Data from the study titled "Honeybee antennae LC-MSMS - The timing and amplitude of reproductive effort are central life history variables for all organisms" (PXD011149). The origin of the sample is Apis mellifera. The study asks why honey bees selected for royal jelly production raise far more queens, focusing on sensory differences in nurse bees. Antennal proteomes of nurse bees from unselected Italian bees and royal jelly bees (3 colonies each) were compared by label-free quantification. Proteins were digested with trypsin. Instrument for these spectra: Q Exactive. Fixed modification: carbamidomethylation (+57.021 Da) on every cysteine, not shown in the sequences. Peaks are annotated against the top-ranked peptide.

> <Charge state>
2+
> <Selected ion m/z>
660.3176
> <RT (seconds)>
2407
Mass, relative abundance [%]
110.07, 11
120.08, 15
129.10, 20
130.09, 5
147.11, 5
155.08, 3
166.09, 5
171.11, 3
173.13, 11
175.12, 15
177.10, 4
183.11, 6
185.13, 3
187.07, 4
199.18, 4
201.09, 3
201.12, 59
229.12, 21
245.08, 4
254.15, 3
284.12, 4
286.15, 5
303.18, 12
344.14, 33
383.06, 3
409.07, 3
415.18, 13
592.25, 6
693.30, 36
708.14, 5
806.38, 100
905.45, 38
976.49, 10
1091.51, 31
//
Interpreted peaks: 171.11 AV internal; 175.12 y1; 187.07 DA internal; 201.12 a2; 229.12 b2; 286.15 y2-NH3; 303.18 y2; 344.14 b3; 415.18 b4; 592.25 y4; 693.30 y5; 806.38 y6; 905.45 y7; 976.49 y8; 1091.51 y9
Ranking:
#1 DLDAVLTCEQR: 99%
PTMs: only the fixed ones
Molecular formula: C53H90N16O21S
Bond coverage: 8 of 10
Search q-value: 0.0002
From protein: Failed axon connections isoform X1 (409643, A0A7M7R726)
Residues: 156-166
Order not shown by the fragments: D1-L2, C8-E9